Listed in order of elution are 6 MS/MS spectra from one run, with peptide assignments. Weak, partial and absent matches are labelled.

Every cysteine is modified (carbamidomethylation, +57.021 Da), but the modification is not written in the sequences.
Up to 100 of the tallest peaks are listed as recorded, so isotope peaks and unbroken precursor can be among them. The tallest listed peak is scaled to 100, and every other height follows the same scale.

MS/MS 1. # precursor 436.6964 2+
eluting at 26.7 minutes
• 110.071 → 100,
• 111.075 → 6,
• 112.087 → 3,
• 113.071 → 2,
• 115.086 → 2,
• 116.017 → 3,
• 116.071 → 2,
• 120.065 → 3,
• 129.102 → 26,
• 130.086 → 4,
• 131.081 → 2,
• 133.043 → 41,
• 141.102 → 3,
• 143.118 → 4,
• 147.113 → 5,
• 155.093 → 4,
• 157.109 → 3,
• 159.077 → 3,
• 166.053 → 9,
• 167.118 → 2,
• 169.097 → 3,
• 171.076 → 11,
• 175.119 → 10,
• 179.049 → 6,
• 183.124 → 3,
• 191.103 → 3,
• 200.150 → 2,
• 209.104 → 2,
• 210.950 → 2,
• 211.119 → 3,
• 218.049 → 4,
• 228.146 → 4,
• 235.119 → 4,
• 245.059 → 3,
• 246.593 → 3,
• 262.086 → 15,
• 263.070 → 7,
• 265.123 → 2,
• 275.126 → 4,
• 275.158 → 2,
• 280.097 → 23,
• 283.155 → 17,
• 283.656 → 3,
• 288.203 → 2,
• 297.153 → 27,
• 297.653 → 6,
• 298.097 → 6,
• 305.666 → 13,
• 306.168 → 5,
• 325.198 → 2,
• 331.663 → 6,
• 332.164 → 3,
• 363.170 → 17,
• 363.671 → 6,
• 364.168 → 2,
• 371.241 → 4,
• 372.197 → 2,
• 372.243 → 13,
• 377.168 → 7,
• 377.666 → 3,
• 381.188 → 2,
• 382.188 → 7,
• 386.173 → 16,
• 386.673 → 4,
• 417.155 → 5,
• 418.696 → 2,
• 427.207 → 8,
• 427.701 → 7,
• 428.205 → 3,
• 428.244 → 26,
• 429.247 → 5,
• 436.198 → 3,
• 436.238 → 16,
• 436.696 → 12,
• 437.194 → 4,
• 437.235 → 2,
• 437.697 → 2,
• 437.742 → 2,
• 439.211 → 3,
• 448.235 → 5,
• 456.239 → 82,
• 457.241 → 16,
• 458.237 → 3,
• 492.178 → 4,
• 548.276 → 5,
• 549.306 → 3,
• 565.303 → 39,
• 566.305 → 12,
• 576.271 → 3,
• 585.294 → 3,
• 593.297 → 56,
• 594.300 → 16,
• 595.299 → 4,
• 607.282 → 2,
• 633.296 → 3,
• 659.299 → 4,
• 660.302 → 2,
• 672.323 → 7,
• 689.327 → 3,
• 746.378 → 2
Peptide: RAPMHCT
Match probability: 95%
Explained intensity: 60% | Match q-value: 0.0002 | Stretches of unproven order: R1-A2
Fragment matches: 120.065 is y1 | 280.097 is y2 | 417.155 is y3 | 228.146 is b2 | 325.198 is b3 | 456.239 is b4 | 593.297 is b5 | 297.153 is b5++ | 377.168 is b6++ | 262.086 is y2-H2O | 211.119 is b2-NH3 | 439.211 is b4-NH3 | 576.271 is b5-NH3 | 200.150 is a2 | 428.244 is a4 | 565.303 is a5 | 436.696 is p++ | 141.102 is internal AP-CO | 169.097 is internal AP | 298.097 is internal HC | 437.194 is internal APMH | 110.071 is imm H | 112.087 is imm R-NH3 | 133.043 is imm C(cam) | 111.075 is imm H 13C | 297.653 is b5++ 13C | 377.666 is b6++ 13C | 429.247 is a4 13C | 457.241 is b4 13C | 566.305 is a5 13C | 594.300 is b5 13C | 595.299 is b5 13C2

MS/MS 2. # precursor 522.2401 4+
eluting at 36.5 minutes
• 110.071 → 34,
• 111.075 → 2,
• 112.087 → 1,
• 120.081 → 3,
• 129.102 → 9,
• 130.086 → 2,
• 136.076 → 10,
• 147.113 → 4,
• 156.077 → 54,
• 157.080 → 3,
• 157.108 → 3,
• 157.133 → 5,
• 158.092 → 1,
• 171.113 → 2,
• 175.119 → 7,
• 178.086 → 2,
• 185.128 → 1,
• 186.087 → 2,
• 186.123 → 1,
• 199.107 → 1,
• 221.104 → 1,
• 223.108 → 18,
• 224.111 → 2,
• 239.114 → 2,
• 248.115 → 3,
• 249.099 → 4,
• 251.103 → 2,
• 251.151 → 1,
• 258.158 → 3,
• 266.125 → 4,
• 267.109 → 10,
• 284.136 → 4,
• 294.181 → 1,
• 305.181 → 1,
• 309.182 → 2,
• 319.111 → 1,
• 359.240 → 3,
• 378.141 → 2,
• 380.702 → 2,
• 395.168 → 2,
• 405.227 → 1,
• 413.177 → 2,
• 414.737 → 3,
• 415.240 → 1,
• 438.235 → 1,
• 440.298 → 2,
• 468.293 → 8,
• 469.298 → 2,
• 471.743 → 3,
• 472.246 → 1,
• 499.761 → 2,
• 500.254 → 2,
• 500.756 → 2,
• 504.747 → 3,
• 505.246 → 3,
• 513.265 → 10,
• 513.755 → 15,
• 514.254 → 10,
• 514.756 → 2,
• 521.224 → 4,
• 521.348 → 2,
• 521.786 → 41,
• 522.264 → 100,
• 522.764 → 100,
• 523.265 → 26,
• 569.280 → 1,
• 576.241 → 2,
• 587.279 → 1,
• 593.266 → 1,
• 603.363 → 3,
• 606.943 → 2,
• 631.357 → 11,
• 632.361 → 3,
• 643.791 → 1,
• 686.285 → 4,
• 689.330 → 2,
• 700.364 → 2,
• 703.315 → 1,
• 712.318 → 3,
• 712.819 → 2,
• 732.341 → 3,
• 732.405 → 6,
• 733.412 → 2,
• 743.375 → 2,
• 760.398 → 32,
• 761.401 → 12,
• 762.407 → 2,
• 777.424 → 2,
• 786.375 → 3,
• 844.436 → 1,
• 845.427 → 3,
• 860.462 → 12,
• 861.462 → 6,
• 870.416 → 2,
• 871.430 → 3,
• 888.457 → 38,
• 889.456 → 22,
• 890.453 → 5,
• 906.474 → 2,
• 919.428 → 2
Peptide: SYANNIHTHEGGTHESGFK
Match probability: 95%
Explained intensity: 13% | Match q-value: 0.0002 | Stretches of unproven order: S1-Y2, A3-I6, H9-E10, G11-E15, S16-G17
Fragment matches: 147.113 is y1 | 294.181 is y2 | 438.235 is y4 | 919.428 is y9 | 593.266 is y11++ | 643.791 is y12++ | 712.318 is y13++ | 251.103 is b2 | 129.102 is y1-H2O | 130.086 is y1-NH3 | 703.315 is y13-H2O++ | 223.108 is a2 | 110.071 is imm H | 120.081 is imm F | 136.076 is imm Y | 111.075 is imm H 13C | 224.111 is a2 13C | 712.819 is y13++ 13C

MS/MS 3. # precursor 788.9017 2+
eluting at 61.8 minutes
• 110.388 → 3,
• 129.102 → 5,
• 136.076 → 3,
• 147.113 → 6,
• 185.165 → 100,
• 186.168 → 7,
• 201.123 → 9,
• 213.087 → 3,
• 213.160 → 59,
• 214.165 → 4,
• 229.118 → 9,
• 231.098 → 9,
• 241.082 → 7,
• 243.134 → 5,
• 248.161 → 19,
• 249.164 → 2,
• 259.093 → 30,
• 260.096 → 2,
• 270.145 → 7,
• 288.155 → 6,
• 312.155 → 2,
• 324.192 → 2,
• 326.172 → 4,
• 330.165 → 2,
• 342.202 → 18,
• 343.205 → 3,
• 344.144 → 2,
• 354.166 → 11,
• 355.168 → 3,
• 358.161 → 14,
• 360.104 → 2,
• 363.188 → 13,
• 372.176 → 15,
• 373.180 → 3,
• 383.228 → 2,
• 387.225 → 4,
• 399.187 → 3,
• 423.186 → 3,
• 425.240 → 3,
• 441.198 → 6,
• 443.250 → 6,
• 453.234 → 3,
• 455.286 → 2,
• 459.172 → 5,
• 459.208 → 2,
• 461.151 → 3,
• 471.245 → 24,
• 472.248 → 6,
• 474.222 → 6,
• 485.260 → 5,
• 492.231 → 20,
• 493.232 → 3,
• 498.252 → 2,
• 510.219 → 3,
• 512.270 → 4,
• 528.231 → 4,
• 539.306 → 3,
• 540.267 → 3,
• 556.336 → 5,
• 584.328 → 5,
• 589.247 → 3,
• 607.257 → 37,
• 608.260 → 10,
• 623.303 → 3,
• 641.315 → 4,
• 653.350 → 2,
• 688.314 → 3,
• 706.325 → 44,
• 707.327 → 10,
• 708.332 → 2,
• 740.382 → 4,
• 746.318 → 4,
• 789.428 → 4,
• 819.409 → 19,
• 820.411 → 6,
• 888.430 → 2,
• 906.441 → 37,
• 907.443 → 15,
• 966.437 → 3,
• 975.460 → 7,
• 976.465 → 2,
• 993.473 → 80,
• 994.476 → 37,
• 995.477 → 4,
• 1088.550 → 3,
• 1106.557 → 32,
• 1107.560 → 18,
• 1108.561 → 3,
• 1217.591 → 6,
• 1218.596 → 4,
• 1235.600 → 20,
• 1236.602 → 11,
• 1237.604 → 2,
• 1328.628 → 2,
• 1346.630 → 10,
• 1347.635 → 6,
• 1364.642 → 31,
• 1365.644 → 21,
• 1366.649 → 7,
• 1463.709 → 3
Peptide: LVQ[Deamidated]ELSSIVDEDTK
Match probability: 99%
Explained intensity: 93% | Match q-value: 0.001 | Stretches of unproven order: none
Fragment matches: 147.113 is y1 | 248.161 is y2 | 363.188 is y3 | 492.231 is y4 | 607.257 is y5 | 706.325 is y6 | 819.409 is y7 | 906.441 is y8 | 993.473 is y9 | 1106.557 is y10 | 1235.600 is y11 | 1364.642 is y12 | 1463.709 is y13 | 213.160 is b2 | 342.202 is b3 | 471.245 is b4 | 584.328 is b5 | 129.102 is y1-H2O | 474.222 is y4-H2O | 589.247 is y5-H2O | 688.314 is y6-H2O | 888.430 is y8-H2O | 975.460 is y9-H2O | 1088.550 is y10-H2O | 1217.591 is y11-H2O | 1346.630 is y12-H2O | 324.192 is b3-H2O | 453.234 is b4-H2O | 653.350 is b6-H2O | 740.382 is b7-H2O | 185.165 is a2 | 443.250 is a4 | 556.336 is a5 | 201.123 is internal LS | 229.118 is internal VQ[Deamidated] | 231.098 is internal Q[Deamidated]E-CO | 241.082 is internal Q[Deamidated]E-H2O | 243.134 is internal EL | 259.093 is internal Q[Deamidated]E | 270.145 is internal LSS-H2O | 288.155 is internal LSS | 312.155 is internal ELS-H2O | 330.165 is internal ELS | 344.144 is internal VDE | 354.166 is internal Q[Deamidated]EL-H2O | 358.161 is internal VQ[Deamidated]E | 360.104 is internal DED | 372.176 is internal Q[Deamidated]EL | 387.225 is internal SSIV | 459.172 is internal VDED | 459.208 is internal Q[Deamidated]ELS | 461.151 is internal DEDT | 186.168 is a2 13C | 214.165 is b2 13C | 249.164 is y2 13C | 260.096 is internal Q[Deamidated]E 13C | 343.205 is b3 13C | 355.168 is internal Q[Deamidated]EL-H2O 13C | 373.180 is internal Q[Deamidated]EL 13C | 472.248 is b4 13C | 493.232 is y4 13C | 608.260 is y5 13C | 707.327 is y6 13C | 708.332 is y6 13C2 | 820.411 is y7 13C | 907.443 is y8 13C | 976.465 is y9-H2O 13C | 994.476 is y9 13C | 995.477 is y9 13C2 | 1107.560 is y10 13C | 1108.561 is y10 13C2 | 1218.596 is y11-H2O 13C | 1236.602 is y11 13C | 1237.604 is y11 13C2 | 1347.635 is y12-H2O 13C | 1365.644 is y12 13C | 1366.649 is y12 13C2

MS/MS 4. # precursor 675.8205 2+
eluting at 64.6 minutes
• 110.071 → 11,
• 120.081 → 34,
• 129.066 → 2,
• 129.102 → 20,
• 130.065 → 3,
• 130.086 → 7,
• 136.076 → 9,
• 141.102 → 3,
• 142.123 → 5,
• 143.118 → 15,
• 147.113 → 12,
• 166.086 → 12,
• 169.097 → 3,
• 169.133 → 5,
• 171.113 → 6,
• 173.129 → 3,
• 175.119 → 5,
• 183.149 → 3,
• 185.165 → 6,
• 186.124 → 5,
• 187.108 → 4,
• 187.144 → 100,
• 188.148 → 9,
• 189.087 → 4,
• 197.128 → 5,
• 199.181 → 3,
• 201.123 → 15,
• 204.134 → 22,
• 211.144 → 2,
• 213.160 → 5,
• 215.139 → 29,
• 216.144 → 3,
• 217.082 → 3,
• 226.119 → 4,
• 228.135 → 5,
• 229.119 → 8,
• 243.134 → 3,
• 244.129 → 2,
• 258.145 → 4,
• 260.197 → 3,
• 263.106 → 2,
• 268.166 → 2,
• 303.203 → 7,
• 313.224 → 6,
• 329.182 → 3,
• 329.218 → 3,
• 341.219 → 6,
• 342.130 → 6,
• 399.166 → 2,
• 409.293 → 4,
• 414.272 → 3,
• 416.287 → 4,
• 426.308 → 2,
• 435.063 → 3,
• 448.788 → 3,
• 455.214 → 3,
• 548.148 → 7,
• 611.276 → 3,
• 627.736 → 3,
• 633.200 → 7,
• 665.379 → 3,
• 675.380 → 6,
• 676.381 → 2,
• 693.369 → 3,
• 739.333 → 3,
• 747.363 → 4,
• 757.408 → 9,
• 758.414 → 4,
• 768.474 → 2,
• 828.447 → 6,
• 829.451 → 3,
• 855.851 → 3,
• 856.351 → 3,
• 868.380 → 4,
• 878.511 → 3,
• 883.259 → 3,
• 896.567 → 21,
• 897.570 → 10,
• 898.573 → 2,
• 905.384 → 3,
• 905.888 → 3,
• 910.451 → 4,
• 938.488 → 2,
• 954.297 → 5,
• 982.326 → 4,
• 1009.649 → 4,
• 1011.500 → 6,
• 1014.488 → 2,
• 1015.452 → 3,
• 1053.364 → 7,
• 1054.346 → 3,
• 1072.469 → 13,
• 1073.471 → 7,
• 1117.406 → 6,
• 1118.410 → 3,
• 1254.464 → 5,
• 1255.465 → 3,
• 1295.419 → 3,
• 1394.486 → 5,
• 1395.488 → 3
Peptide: SESLGHQEFGIF
Match probability: 75%
Close rivals: another sequence or form - 25%
Fragment matches: 166.086 is y1 | 217.082 is b2 | 611.276 is b6 | 739.333 is b7 | 868.380 is b8 | 1015.452 is b9 | 1072.469 is b10 | 189.087 is a2 | 110.071 is imm H | 120.081 is imm F | 1073.471 is b10 13C

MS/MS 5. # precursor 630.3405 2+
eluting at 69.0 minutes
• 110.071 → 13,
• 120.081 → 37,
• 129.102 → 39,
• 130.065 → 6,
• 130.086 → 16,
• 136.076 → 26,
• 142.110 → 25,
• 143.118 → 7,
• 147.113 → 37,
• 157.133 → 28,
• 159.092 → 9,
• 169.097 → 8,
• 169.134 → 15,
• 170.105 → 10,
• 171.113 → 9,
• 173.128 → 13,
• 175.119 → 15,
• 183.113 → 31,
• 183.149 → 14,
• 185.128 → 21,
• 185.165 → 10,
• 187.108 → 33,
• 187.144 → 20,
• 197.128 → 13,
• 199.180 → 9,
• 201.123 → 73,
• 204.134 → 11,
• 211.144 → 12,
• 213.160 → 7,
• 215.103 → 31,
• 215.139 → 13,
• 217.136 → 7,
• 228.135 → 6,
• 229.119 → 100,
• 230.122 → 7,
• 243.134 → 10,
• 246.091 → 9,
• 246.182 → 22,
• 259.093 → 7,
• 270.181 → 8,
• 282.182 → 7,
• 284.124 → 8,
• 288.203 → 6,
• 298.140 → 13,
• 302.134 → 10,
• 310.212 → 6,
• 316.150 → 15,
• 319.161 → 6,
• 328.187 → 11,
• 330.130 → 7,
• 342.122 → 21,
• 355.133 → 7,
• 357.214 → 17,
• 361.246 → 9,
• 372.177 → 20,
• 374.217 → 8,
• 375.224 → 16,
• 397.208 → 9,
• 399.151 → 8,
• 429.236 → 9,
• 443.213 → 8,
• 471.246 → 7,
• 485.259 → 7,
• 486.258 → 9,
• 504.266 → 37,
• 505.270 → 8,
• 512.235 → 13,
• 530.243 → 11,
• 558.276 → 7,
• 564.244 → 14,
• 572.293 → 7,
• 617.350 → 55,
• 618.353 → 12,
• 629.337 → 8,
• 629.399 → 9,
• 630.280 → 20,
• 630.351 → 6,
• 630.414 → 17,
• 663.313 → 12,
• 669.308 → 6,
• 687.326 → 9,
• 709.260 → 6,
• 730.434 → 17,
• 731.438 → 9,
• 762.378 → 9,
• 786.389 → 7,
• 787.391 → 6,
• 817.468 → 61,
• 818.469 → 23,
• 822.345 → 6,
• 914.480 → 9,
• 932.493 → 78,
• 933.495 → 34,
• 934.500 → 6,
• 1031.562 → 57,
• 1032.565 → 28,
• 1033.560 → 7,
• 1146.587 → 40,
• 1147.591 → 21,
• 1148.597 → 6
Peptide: LDVDSIIEEVK
Match probability: 99%
Explained intensity: 63% | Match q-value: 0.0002 | Stretches of unproven order: none
Fragment matches: 147.113 is y1 | 246.182 is y2 | 375.224 is y3 | 504.266 is y4 | 617.350 is y5 | 730.434 is y6 | 817.468 is y7 | 932.493 is y8 | 1031.562 is y9 | 1146.587 is y10 | 229.119 is b2 | 328.187 is b3 | 443.213 is b4 | 530.243 is b5 | 129.102 is y1-H2O | 130.086 is y1-NH3 | 357.214 is y3-H2O | 486.258 is y4-H2O | 914.480 is y8-H2O | 512.235 is b5-H2O | 201.123 is a2 | 187.108 is internal DV-CO | 215.103 is internal DV | 215.139 is internal IE-CO | 243.134 is internal IE | 259.093 is internal EE | 284.124 is internal VDS-H2O | 298.140 is internal DSI-H2O | 302.134 is internal VDS | 316.150 is internal DSI | 330.130 is internal DVD | 372.177 is internal IEE | 429.236 is internal DSII | 471.246 is internal IEEV | 485.259 is internal IIEE | 230.122 is b2 13C | 505.270 is y4 13C | 618.353 is y5 13C | 731.438 is y6 13C | 818.469 is y7 13C | 933.495 is y8 13C | 934.500 is y8 13C2 | 1032.565 is y9 13C | 1033.560 is y9 13C2 | 1147.591 is y10 13C | 1148.597 is y10 13C2

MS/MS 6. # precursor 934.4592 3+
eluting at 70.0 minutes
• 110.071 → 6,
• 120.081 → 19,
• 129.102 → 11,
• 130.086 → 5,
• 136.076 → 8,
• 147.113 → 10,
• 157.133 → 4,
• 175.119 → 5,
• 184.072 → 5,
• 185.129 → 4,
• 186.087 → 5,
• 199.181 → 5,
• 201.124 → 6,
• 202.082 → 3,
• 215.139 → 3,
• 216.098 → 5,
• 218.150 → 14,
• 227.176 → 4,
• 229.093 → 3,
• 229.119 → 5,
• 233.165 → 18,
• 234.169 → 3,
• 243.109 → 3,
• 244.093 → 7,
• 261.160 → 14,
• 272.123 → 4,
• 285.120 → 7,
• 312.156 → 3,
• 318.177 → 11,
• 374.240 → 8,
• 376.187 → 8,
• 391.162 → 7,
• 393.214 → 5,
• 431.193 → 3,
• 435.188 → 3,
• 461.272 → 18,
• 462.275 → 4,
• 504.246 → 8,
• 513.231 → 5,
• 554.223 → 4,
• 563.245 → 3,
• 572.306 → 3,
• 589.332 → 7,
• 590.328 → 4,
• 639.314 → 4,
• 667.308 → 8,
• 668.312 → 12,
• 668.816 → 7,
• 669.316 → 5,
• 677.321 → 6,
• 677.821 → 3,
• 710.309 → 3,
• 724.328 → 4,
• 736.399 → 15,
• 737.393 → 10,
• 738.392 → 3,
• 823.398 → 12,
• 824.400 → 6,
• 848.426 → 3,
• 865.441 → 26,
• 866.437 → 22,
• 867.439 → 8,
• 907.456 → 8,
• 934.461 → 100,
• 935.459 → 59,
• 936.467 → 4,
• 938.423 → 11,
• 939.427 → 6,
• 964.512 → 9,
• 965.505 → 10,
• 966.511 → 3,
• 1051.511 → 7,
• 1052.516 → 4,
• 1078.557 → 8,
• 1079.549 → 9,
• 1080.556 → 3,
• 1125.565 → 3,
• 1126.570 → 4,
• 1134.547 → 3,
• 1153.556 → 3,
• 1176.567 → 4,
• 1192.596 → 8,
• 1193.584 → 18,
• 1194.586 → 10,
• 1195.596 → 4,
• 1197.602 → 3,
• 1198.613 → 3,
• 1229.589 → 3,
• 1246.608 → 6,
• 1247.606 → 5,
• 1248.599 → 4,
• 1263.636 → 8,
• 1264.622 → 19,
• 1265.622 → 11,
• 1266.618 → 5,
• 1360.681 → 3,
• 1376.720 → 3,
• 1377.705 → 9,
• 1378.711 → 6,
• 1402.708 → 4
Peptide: IFDQYGVDITNSALAN[Deamidated]NVEFQSGVAK
Match probability: 70%
Close rivals: IFDQYGVDITNSALANN[Deamidated]VEFQSGVAK - 20%
The doubt is over which residue is modified.
Fragment matches (first sequence): 147.113 is y1 | 218.150 is y2 | 374.240 is y4 | 461.272 is y5 | 589.332 is y6 | 736.399 is y7 | 865.441 is y8 | 964.512 is y9 | 1078.557 is y10 | 1193.584 is y11 | 1264.622 is y12 | 1377.705 is y13 | 261.160 is b2 | 376.187 is b3 | 504.246 is b4 | 667.308 is b5 | 724.328 is b6 | 823.398 is b7 | 938.423 is b8 | 1051.511 is b9 | 129.102 is y1-H2O | 130.086 is y1-NH3 | 201.124 is y2-NH3 | 572.306 is y6-NH3 | 1246.608 is y12-H2O | 1360.681 is y13-NH3 | 1134.547 is b10-H2O | 233.165 is a2 | 639.314 is a5 | 934.461 is p+++ | 157.133 is internal AL-CO | 184.072 is internal NS-H2O | 185.129 is internal AL | 202.082 is internal NS | 215.139 is internal IT | 216.098 is internal TN | 229.119 is internal DI | 244.093 is internal DQ | 272.123 is internal GVD | 391.162 is internal FDQ | 435.188 is internal YGVD | 554.223 is internal FDQY | 120.081 is imm F | 136.076 is imm Y | 234.169 is a2 13C | 462.275 is y5 13C | 824.400 is b7 13C | 866.437 is y8 13C | 867.439 is y8 13C2 | 939.427 is b8 13C | 1052.516 is b9 13C | 1194.586 is y11 13C | 1195.596 is y11 13C2 | 1247.606 is y12-H2O 13C | 1248.599 is y12-H2O 13C2 | 1265.622 is y12 13C | 1266.618 is y12 13C2 | 1378.711 is y13 13C

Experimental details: For digestion, trypsin was used. The measurements used Orbitrap Exploris 480 as the mass spectrometer and HCD for fragmentation.